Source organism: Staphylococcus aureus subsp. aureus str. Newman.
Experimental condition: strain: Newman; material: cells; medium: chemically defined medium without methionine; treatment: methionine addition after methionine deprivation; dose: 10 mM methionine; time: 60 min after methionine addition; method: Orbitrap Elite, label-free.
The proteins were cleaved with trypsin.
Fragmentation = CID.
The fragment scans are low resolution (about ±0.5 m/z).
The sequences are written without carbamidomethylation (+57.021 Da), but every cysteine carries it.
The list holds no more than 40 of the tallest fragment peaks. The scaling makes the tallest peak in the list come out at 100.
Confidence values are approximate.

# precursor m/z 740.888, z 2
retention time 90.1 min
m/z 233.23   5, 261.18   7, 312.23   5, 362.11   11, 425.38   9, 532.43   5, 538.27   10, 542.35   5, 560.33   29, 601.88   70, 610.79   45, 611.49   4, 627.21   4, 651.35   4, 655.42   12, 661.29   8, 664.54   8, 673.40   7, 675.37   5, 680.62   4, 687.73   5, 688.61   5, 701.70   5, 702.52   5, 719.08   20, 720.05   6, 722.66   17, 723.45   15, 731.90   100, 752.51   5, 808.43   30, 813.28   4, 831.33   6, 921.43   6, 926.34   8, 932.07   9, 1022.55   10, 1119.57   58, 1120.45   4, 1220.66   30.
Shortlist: {"IFTPTIFEEQQK": "99%"}
Calculated mass: 1479.7609 Da
Observed mass: 1479.761 Da
Assignments: 233.23 a2, 261.18 b2, 362.11 b3, 542.35 b5-18, 560.33 b5, 601.88 y10-18(2+), 610.79 y10(2+), 655.42 b6-18, 661.29 y5, 673.40 b6, 675.37 y11-18(2+), 731.90 parent-18(2+), 808.43 y6, 1022.55 y8, 1119.57 y9, 1120.45 y9 M+1, 1220.66 y10